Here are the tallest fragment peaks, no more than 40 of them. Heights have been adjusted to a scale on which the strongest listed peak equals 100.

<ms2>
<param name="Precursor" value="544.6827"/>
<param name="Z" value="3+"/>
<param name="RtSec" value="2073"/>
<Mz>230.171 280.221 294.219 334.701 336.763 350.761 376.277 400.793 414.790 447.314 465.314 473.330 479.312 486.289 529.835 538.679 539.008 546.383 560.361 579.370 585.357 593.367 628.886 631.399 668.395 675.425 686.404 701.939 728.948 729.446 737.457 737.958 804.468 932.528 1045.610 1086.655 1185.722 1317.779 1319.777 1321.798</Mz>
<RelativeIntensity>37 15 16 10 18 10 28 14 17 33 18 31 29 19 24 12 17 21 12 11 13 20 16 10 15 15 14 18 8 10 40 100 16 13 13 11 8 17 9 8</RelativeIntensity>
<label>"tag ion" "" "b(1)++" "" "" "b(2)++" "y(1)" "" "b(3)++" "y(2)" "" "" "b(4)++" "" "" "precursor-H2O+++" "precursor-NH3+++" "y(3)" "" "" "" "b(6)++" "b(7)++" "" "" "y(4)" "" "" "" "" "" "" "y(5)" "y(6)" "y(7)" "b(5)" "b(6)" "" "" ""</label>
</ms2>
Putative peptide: (+229.16)-K(+229.16)IQEEVAK(+229.16)
Match probability: 0.99
Elemental formula: C65[13C]12H133N14[15N]3O20 | Theoretical neutral mass: 1631.0226 Da | Mass error: +2.2 ppm | Explained intensity: 44% | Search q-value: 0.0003 | Protein: Complement C5 (C5, A0ABI7X0N2) | Residues: 683-690 | Protein's organism: Felis catus | Residues whose order the peaks leave open: none

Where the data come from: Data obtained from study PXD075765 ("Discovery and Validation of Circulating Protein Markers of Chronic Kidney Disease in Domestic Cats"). Species of origin: Felis catus. The study sought serum protein biomarkers for early detection of chronic kidney disease in domestic cats. Serum from cats with chronic kidney disease and healthy control cats was profiled by shotgun proteomics in two independent cohorts. The sample was digested using trypsin. The mass spectrometer used for acquisition was Orbitrap Fusion Lumos.